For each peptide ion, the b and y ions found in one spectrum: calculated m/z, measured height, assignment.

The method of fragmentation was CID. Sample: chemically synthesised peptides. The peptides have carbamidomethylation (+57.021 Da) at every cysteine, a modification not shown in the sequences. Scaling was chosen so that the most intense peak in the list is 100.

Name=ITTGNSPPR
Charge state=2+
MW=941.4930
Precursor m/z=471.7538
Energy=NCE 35
175.119=2 (y1)
215.139=35 (b2)
272.172=4 (y2)
364.688=38 (y7^2+)
369.224=42 (y3)
373.208=2 (b4)
415.212=17 (y8^2+)
456.257=22 (y4)
487.251=5 (b5)
570.299=12 (y5)
574.283=8 (b6)
627.321=22 (y6)
728.369=100 (y7)
829.416=9 (y8)

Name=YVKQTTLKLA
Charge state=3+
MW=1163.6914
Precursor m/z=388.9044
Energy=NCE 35
203.139=3 (y2)
222.663=3 (y4^2+)
260.150=3 (b4^2+)
263.139=26 (b2)
273.186=7 (y5^2+)
310.674=32 (b5^2+)
323.710=7 (y6^2+)
331.234=11 (y3)
361.198=36 (b6^2+)
417.740=3 (b7^2+)
444.318=57 (y4)
451.787=100 (y8^2+)
481.787=1 (b8^2+)
501.321=11 (y9^2+)
519.293=7 (b4)
538.329=22 (b9^2+)
545.366=14 (y5)
620.340=1 (b5)
646.413=1 (y6)

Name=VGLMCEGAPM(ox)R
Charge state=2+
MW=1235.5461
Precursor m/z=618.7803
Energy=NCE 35
175.119=1 (y1)
270.181=13 (b3)
322.154=1 (y2)
401.222=9 (b4)
419.207=100 (y3)
484.193=25 (y8^2+)
490.244=17 (y4)
540.735=16 (y9^2+)
547.266=51 (y5)
561.252=10 (b5)
569.246=14 (y10^2+)
676.308=36 (y6)
690.295=15 (b6)
747.316=6 (b7)
818.354=48 (b8)
836.339=81 (y7)
915.406=2 (b9)
967.379=28 (y8)
1062.442=6 (b10)
1080.464=2 (y9)
1137.485=2 (y10)

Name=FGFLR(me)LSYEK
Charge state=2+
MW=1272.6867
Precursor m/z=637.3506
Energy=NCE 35
205.097=2 (b2)
276.155=10 (y2)
318.187=1 (b5^2+)
352.166=9 (b3)
439.219=13 (y3)
461.771=5 (y7^2+)
465.250=5 (b4)
526.251=12 (y4)
535.306=18 (y8^2+)
564.298=27 (b9^2+)
748.450=13 (b6)
809.452=10 (y6)
835.482=25 (b7)
922.536=7 (y7)
998.546=46 (b8)
1069.604=4 (y8)
1126.625=3 (y9)
1127.588=100 (b9)

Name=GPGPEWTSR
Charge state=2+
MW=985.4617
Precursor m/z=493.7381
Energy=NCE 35
155.081=12 (b2)
175.119=5 (y1)
212.103=13 (b3)
262.151=14 (y2)
309.156=2 (b4)
363.199=44 (y3)
388.190=67 (y6^2+)
416.701=100 (y7^2+)
438.198=13 (b5)
465.227=55 (y8^2+)
549.278=65 (y4)
624.278=14 (b6)
678.321=20 (y5)
725.325=3 (b7)
775.373=47 (y6)
812.357=2 (b8)
832.395=83 (y7)